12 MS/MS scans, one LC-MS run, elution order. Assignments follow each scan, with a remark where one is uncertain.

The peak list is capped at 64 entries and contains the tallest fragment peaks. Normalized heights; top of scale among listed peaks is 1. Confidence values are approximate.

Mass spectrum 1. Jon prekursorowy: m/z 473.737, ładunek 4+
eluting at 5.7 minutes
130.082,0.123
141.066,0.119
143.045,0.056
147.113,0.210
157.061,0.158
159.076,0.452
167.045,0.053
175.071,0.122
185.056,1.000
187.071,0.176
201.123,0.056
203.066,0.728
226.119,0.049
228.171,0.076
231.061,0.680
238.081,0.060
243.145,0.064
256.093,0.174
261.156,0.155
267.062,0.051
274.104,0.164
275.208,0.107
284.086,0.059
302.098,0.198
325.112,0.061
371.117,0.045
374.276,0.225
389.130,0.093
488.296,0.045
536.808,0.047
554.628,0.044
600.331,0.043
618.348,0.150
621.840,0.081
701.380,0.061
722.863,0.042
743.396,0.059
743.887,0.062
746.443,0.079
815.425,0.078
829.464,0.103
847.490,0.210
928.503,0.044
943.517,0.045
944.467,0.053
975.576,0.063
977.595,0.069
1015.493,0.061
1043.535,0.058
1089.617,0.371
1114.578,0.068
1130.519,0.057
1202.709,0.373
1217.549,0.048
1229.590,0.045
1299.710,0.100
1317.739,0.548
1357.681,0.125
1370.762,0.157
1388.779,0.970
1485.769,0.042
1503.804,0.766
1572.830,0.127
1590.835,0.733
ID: unknown

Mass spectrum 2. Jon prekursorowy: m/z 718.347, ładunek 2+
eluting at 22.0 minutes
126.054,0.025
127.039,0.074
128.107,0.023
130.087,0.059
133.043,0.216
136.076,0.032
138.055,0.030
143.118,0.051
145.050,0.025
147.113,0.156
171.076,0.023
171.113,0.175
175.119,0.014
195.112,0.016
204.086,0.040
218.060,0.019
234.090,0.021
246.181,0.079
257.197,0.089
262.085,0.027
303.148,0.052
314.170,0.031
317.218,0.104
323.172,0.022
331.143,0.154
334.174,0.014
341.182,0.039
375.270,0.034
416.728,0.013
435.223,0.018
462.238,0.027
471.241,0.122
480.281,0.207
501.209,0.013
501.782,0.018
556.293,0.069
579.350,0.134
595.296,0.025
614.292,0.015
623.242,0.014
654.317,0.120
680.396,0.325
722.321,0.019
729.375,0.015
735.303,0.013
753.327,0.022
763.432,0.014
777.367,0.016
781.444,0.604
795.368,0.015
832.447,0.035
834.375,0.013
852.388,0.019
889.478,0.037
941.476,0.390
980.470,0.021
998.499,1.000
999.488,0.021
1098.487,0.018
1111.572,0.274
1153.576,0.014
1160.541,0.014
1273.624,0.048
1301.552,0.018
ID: no reliable match

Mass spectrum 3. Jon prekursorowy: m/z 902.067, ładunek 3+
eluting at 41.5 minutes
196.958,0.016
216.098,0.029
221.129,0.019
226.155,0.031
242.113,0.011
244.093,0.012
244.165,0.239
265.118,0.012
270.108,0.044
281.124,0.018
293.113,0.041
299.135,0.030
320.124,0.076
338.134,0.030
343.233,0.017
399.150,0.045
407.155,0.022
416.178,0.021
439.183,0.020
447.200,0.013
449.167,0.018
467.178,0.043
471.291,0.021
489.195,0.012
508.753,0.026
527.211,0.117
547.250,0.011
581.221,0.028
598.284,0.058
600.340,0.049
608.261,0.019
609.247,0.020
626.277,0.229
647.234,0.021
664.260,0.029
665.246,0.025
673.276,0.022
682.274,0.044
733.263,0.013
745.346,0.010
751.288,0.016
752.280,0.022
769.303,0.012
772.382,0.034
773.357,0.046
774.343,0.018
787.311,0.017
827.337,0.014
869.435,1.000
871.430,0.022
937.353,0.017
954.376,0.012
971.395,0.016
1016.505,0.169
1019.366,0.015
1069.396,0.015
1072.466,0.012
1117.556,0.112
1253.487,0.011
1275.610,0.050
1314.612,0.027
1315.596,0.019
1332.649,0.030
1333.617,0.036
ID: unidentified

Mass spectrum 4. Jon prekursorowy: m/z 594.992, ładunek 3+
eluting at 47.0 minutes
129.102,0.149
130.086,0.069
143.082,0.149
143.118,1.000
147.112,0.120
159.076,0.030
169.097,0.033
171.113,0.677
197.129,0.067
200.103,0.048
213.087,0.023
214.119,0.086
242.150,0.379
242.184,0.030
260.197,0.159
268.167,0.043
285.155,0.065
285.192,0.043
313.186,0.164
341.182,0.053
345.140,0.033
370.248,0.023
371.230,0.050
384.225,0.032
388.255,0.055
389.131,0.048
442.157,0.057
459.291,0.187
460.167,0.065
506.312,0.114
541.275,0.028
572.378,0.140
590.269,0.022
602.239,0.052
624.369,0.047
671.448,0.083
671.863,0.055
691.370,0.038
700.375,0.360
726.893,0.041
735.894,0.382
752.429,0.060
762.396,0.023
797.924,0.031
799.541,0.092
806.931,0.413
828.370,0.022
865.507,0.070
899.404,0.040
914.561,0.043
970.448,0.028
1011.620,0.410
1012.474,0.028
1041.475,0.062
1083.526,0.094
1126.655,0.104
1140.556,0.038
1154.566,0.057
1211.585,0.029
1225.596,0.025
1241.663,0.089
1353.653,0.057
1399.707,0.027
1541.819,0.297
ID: unidentified

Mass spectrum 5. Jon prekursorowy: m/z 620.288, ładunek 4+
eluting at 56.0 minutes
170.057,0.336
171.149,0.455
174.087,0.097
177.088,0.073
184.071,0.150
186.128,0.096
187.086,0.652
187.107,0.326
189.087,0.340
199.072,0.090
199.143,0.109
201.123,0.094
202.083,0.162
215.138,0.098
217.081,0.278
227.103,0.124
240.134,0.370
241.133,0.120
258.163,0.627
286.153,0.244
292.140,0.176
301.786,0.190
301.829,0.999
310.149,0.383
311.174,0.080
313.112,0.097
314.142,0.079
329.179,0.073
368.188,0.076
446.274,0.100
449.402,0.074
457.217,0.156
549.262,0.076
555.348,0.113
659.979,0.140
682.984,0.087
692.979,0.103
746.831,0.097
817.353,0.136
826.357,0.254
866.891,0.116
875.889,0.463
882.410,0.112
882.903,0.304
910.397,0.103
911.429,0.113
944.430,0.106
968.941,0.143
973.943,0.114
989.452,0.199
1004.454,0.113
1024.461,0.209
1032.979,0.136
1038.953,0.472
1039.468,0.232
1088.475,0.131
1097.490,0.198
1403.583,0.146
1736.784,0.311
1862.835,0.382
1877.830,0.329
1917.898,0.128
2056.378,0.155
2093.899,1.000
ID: unassigned

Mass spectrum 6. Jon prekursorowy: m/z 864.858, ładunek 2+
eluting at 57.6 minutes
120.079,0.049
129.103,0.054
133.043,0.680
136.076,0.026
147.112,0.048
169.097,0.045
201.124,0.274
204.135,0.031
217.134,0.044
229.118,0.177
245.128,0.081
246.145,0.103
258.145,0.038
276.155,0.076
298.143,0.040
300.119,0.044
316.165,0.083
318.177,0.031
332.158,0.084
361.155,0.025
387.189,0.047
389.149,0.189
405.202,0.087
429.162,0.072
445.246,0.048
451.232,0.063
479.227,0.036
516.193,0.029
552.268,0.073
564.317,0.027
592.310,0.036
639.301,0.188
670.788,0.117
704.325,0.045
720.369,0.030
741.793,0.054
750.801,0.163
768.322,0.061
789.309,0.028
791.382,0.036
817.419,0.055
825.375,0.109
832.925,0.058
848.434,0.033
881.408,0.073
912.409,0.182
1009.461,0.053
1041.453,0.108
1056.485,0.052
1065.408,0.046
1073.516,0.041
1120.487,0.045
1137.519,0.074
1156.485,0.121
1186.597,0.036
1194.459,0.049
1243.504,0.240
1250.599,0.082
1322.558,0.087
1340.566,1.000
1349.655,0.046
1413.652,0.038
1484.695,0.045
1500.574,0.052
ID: unknown

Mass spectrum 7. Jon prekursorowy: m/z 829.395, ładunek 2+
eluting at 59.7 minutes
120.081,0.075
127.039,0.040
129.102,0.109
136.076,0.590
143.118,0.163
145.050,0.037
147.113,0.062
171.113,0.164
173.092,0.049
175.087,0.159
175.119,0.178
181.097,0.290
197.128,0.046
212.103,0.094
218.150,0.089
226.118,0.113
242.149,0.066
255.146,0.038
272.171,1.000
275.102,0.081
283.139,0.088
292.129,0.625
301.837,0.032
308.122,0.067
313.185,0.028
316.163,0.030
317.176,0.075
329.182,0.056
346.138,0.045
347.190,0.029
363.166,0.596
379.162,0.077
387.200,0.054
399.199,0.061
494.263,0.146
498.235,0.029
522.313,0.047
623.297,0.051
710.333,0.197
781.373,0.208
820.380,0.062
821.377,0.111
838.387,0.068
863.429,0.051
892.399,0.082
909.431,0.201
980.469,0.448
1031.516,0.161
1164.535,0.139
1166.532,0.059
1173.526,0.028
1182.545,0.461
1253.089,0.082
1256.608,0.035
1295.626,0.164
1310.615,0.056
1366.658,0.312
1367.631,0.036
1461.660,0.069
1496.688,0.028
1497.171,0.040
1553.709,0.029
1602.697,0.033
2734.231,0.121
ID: unassigned

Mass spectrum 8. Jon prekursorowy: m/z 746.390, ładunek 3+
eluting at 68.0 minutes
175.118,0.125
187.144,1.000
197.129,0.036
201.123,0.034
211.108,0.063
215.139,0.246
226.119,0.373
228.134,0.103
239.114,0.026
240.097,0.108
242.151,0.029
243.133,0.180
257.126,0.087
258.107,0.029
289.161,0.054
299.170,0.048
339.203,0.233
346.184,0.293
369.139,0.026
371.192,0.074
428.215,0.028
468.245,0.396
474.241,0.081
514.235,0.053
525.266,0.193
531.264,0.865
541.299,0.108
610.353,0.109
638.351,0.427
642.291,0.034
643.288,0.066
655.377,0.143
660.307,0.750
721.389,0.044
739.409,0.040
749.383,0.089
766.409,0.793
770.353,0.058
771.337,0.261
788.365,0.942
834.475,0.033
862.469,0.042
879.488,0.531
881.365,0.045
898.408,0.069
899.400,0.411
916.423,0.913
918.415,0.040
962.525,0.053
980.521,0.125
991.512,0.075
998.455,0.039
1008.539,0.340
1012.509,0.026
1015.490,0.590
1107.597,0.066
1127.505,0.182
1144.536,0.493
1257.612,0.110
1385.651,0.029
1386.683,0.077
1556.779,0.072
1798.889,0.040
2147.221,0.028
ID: unknown

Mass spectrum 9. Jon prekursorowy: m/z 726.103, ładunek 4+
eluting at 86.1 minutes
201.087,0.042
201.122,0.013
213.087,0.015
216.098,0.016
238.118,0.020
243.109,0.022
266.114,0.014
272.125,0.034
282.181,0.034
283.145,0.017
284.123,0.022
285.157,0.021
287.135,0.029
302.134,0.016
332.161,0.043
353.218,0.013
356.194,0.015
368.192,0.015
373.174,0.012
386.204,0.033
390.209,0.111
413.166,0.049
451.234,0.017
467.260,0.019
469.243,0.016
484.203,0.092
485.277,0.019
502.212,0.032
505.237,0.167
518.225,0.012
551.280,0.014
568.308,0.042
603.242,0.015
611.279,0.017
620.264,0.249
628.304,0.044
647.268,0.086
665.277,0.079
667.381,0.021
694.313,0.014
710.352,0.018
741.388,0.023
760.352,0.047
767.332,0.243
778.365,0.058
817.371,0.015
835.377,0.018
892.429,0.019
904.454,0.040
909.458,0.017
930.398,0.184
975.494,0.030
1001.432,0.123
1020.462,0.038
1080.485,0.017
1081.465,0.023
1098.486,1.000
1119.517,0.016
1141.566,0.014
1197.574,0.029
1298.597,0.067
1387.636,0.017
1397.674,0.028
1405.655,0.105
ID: none found

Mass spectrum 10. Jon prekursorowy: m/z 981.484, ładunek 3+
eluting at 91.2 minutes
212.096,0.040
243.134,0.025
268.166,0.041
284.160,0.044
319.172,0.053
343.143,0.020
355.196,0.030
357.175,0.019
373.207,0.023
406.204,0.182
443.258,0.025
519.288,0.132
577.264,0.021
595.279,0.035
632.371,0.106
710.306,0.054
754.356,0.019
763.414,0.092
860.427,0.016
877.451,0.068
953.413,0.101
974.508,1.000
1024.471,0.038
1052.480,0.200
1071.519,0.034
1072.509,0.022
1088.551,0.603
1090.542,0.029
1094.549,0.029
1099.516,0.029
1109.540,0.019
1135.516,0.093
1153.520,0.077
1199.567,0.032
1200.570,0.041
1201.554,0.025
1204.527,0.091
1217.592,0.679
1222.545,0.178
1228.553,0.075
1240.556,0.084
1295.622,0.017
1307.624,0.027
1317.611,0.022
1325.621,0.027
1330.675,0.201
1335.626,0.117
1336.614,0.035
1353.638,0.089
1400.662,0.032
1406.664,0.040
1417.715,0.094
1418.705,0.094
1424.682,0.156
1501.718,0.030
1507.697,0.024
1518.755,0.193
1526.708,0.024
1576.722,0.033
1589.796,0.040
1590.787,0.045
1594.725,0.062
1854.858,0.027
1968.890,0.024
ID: unassigned

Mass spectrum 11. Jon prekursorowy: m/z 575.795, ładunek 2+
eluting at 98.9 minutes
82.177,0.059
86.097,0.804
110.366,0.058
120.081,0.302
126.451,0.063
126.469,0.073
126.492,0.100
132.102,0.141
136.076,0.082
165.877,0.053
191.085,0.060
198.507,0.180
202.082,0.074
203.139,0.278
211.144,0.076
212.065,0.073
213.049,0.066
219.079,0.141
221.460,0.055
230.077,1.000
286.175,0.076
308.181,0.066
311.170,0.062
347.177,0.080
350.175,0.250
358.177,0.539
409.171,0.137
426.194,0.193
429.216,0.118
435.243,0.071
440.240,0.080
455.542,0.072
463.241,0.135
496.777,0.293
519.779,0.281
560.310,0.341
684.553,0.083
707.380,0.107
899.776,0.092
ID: unknown

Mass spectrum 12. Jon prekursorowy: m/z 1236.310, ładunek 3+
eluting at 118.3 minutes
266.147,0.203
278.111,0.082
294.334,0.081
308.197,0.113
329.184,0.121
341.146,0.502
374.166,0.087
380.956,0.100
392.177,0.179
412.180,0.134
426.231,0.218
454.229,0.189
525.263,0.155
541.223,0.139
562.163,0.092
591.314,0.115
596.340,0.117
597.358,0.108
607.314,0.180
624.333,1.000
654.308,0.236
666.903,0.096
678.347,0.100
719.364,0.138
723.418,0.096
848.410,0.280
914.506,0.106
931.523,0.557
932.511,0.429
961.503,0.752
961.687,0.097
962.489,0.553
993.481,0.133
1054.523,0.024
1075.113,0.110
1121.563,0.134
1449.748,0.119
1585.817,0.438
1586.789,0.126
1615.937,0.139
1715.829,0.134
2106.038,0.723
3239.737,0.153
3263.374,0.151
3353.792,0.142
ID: unidentified

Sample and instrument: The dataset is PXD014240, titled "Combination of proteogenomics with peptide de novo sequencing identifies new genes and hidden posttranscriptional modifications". Sample species: Sordaria macrospora. Conditions of this sample: strain: R19027 (wild type); genotype: wild type; genome: PRJNA391581; material: mycelium; time: 7 days; medium: BMM liquid medium; method: trypsin digestion, pH 8. Enzyme: trypsin.